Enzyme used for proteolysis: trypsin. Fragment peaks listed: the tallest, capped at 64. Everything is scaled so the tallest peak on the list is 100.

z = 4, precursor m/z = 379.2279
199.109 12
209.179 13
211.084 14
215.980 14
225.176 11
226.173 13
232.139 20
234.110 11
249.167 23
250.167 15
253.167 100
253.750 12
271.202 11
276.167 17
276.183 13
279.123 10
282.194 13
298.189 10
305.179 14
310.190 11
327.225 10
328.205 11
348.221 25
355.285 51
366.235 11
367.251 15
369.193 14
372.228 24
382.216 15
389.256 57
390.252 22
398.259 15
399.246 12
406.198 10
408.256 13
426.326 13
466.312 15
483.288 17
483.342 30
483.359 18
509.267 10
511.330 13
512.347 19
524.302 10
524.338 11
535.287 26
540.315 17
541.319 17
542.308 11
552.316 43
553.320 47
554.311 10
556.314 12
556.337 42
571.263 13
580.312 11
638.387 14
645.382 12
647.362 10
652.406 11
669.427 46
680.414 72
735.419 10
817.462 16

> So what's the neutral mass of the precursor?
Evaluating 4 × (m/z − 1.00728) gives 1512.882 Da.

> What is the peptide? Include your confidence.
LRLAGWHKYLTR
Confidence: 99%

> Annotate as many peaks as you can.
  276.17 y2
  389.26 y3
  552.32 y4
  680.41 y5
  817.46 y6
  511.33 b5
  372.23 y3-NH3
  535.29 y4-NH3
  253.17 b2-NH3
  554.31 b9-H2O^2+
  355.29 a3
  483.34 a5
  509.27 int(GWHK)
  542.31 int(HKYL)

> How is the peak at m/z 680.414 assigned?
The peak at m/z 680.414 is y5: the last 5 residues (KYLTR), charge 1+.

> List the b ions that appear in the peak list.
b5.

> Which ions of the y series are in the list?
y2, y3, y4, y5 and y6.